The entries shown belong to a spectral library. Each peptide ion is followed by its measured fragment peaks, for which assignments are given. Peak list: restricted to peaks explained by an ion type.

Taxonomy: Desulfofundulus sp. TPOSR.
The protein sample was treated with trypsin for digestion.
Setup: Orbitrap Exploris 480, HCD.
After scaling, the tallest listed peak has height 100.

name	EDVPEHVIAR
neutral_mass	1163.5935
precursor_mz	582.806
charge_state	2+
       mz         I     label
  102.056         3        a1
  110.072         5     Imm-H
  175.120         6        y1
  199.108         4 int(PE-CO)
  217.082         4        a2
  227.068        11    b2-H2O
  227.104         6   int(PE)
  245.078        47        b2
  246.158         5        y2
  298.189        18    y5(2+)
  326.136         2    b3-H2O
  344.148         4        b3
  353.706         2 y6-H2O(2+)
  359.242         9        y3
  362.711         2    y6(2+)
  364.165         4  int(PEH)
  402.230         3 y7-H2O(2+)
  411.237        92    y7(2+)
  458.311        13        y4
  460.772        22    y8(2+)
  463.231         3 int(VPEH)
  518.290         1    y9(2+)
  573.801        22 p-H2O(2+)
  576.319         2 int(PEHVI)
  595.370        24        y5
  689.294         2    b6-H2O
  707.304         2        b6
  724.414        16        y6
  803.456         2    y7-H2O
  804.444         2    y7-NH3
  821.467       100        y7
  920.544         4        y8
Confidence: very high, 99%

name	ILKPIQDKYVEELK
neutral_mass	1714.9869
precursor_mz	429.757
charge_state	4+
       mz         I     label
  101.072         2     Imm-Q
  129.103       100    y1-H2O
  130.087         5    y1-NH3
  136.076         5     Imm-Y
  147.114        10        y1
  183.150        13 int(PI-CO)
  199.182         7        a2
  211.144         6   int(PI)
  227.177         2        b2
  242.188         7    y2-H2O
  260.199         9        y2
  339.207         3  int(PIQ)
  371.236         2    y3-H2O
  389.241         2        y3
  454.234         3 int(PIQD)
  454.583         3   y11(3+)
  454.761         2    y7(2+)
  454.920         3 y11(3+) iso1
  497.286         7   y12(3+)
  512.277         2    y8(2+)
  518.284         6        y4
  567.300         4 y9-H2O(2+)
  567.794         8 y9-NH3(2+)
  576.306         6    y9(2+)
  582.329         4 int(PIQDK)
  599.349         2    y5-H2O
  617.352         5        y5
  632.848         5   y10(2+)
  655.382         7 b11-H2O(2+)
  672.367         4 y11-H2O(2+)
  672.870         6 y11-NH3(2+)
  681.374        70   y11(2+)
  780.422         8        y6
  908.516         2        y7
 1023.540         5        y8
 1134.576         4    y9-NH3
 1151.600         8        y9
Confidence: very high, 99%

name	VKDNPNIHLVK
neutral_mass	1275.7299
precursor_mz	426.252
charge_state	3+
       mz         I     label
  110.072        17     Imm-H
  129.103       100    y1-H2O
  130.087        11    y1-NH3
  147.113        23        y1
  229.151         6    y2-NH3
  410.758        15    y7(2+)
  459.748         7    b8(2+)
  496.326         7        y4
  516.292         5    b9(2+)
  516.787         7 y9-NH3(2+)
  589.337        10   y10(2+)
  668.348         7        b6
  723.458         6        y6
  764.383         7    b7-NH3
  820.501        15        y7
Confidence: very high, 99%

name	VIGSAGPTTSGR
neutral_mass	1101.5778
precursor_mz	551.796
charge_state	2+
       mz         I     label
  171.114         2   int(IG)
  175.120         3        y1
  185.166        53        a2
  198.089         3 int(GSA-H2O)
  213.161        17        b2
  216.099         1  int(GSA)
  232.143         2        y2
  258.146         1  int(IGS)
  270.183         3        b3
  273.122         2 int(GSAG)
  309.667         3    y6(2+)
  319.174         1        y3
  338.176         1    y7(2+)
  339.206         2    b4-H2O
  408.205         1 y9-H2O(2+)
  420.222         1        y4
  436.717         2 y10-H2O(2+)
  493.258         2 y11-H2O(2+)
  502.270         2   y11(2+)
  521.268         2        y5
  543.287         2 p-NH3(2+)
  618.323        16        y6
  675.345        34        y7
  746.383        16        y8
  833.416        10        y9
  872.430         5   y10-H2O
  890.438       100       y10
 1003.522         5       y11
Confidence: high, 90%

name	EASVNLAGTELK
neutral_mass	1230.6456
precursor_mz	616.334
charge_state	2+
       mz         I     label
  102.056         8        a1
  129.103        11    y1-H2O
  130.088         3    y1-NH3
  147.114         9        y1
  159.077         2   int(AS)
  159.114        19 int(SV-CO)
  173.093        29        a2
  183.077        14    b2-H2O
  187.108         8   int(SV)
  200.140         5 int(NL-CO)
  201.088        16        b2
  214.120         6   int(VN)
  228.135         5   int(NL)
  260.198        11        y2
  270.110        28    b3-H2O
  288.120        16        b3
  299.173         2  int(NLA)
  301.152        10  int(SVN)
  369.178        17    b4-H2O
  371.231         3    y3-H2O
  389.241         5        y3
  414.238         3 y8-H2O(2+)
  483.221        10    b5-H2O
  484.207         6    b5-NH3
  490.292         7        y4
  529.298         4    y5-H2O
  547.312        53        y5
  596.307        18    b6-H2O
  600.341         4    y6-H2O
  618.349        85        y6
  667.344         2    b7-H2O
  731.434        43        y7
  827.468         3    y8-H2O
  828.451        16    y8-NH3
  845.477       100        y8
  944.545        21        y9
 1031.578        40       y10
 1102.623         4       y11
Confidence: very high, 99%